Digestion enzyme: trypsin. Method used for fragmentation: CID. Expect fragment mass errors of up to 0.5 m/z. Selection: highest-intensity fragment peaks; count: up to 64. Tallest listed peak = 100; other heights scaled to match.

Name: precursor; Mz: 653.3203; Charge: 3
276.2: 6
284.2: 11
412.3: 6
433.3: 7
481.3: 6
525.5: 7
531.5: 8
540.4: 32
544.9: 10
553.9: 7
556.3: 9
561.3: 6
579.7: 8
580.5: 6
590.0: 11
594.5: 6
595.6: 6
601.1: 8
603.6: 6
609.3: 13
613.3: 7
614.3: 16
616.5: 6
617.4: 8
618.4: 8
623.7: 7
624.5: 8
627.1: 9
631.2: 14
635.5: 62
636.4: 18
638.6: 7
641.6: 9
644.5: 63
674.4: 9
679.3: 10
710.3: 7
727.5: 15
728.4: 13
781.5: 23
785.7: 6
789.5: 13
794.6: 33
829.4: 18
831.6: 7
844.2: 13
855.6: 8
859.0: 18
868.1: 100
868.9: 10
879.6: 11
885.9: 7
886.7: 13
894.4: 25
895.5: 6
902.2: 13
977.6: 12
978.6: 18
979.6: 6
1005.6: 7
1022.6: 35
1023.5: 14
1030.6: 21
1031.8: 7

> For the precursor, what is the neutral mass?
1956.939 Da, which is the difference m/z − 1.00728 multiplied by 3.

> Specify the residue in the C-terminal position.
K (lysine).

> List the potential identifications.
SK(+8)FTEYDNK(+8)TDESIEK(+8)
Match probability: 99%

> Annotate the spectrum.
868.1 (y14++) | 794.6 (y13++) | 540.4 (y9++) | 781.5 (b13++) | 859.0 (y14-H2O++) | 829.4 (y7) | 879.6 (b7) | 284.2 (y2) | 679.3 (y11++) | 556.3 (b9-H2O++) | 531.5 (y9-H2O++) | 710.3 (y6-H2O) | 613.3 (y5)

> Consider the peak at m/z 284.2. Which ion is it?
For m/z 284.2, the assignment is y2: the last 2 residues (EK), charge 1+.